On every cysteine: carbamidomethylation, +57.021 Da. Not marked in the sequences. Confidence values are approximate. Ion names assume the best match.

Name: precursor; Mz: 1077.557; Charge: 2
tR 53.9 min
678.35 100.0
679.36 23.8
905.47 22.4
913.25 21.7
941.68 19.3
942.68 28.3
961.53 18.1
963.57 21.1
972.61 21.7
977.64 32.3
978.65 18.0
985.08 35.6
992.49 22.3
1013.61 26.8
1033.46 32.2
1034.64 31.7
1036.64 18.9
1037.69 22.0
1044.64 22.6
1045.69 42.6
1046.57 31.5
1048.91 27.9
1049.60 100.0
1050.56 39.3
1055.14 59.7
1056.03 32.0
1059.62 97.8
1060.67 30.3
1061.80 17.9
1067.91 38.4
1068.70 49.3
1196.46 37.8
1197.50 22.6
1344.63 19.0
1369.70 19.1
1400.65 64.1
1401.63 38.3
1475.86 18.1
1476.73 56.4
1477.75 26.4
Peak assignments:
* 678.35 = y5
* 905.47 = y7
* 992.49 = y8
* 1049.60 = y9
* 1196.46 = y10
* 1400.65 = y12
* 985.08 = y17++
* 1476.73 = b14
* 1068.70 = p-H2O++
* 679.36 = y5 isotope
* 1050.56 = y9 isotope
* 1197.50 = y10 isotope
* 1401.63 = y12 isotope
* 1477.75 = b14 isotope
Assignment: NAIIQTIGFFGSNLPDYQR (confidence 90%)
Mods: none
Formula: C98H148N26O29
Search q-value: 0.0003
Observed mass: 2153.099 Da
Cleavage: one end was not made by the enzyme
Order taken from the database: N1-A2, I3-I7, G8-F9, N13-L14, P15-R19

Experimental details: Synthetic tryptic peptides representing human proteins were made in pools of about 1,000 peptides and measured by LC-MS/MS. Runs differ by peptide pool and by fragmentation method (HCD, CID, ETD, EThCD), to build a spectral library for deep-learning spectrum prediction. Sample details: run type: standard; material: synthetic tryptic peptide pool. Measured on Orbitrap Fusion ETD (CID). Fragment m/z values are accurate only to about 0.5. The sample consists of synthetic peptides.